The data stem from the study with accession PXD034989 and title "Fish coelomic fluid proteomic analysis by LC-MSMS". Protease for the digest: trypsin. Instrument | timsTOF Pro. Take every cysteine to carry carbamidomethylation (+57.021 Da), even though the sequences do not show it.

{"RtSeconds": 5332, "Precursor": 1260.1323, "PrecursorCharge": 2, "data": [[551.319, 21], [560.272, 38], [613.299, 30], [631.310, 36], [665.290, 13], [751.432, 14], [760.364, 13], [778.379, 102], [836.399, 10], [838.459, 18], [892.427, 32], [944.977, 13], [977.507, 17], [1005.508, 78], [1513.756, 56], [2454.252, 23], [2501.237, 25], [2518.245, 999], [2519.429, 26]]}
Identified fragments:
mz,ion
551.319,y4
560.272,b5
613.299,b6-H2O
631.310,b6
751.432,y6
760.364,b7-H2O
778.379,b7
838.459,y7
892.427,b9
977.507,a10
1005.508,b10
1513.756,y14
2518.245,precursor
Putative IDs:
1. EGM[Oxidation]ILAFGGLPGDGVSYSSIQYLK via the M+1 peak	90%
PTMs: oxidation on M3
Formula: C114H176N26O36S
Matched intensity: 93%
Backbone bonds with an ion: 8 of 23